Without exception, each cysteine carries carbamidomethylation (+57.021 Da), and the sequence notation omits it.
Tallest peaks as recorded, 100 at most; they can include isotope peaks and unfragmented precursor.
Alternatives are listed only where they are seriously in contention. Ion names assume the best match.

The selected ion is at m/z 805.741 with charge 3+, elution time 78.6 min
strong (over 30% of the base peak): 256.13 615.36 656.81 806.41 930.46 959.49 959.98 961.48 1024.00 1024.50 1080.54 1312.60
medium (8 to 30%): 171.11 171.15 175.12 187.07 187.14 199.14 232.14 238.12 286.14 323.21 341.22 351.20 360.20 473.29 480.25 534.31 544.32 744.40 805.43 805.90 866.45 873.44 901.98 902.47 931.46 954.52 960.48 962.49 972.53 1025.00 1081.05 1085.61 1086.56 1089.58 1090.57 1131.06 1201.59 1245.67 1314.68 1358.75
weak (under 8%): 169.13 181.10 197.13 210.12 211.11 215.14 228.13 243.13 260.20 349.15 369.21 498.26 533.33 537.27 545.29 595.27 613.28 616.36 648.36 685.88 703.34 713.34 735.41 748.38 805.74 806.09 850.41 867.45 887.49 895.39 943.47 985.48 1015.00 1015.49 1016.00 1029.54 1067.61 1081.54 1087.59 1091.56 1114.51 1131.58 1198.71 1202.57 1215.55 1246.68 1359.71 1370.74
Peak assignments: 260.20 -> y2; 533.33 -> y5; 648.36 -> y6; 961.48 -> y9; 1089.58 -> y10; 545.29 -> y10++; 1245.67 -> y12; 1358.75 -> y13; 866.45 -> y16++; 901.98 -> y17++; 959.49 -> y18++; 1024.00 -> y19++; 1080.54 -> y20++; 1131.06 -> y21++; 256.13 -> b3; 369.21 -> b4; 498.26 -> b5; 613.28 -> b6; 943.47 -> y9-H2O; 1015.00 -> y19-H2O++; 1015.49 -> y19-NH3++; 238.12 -> b3-H2O; 351.20 -> b4-H2O; 480.25 -> b5-H2O; 595.27 -> b6-H2O; 228.13 -> a3; 341.22 -> a4; 805.74 -> p+++; 902.47 -> y17++ iso1; 1016.00 -> y19-NH3++ iso1; 1024.50 -> y19++ iso1; 1025.00 -> y19++ iso2; 1081.05 -> y20++ iso1; 1090.57 -> y10 iso1
Proposed sequence: GPTLEDACNVLGVKPTDDATTIK - 99%
Modified residues: only the fixed ones
Elemental formula: C102H171N27O38S
Calculated mass: 2414.1999 Da
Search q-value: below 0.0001
Protein's organism: Escherichia coli
Measured neutral mass: 2414.201 Da

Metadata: The sample analysed here came from Escherichia coli. Sample details: strain: K-12; material: cell pellet; medium: M9 minimal medium with glucose. Enzyme used for proteolysis: trypsin. MS instrument: Q Exactive Plus | fragmentation: HCD.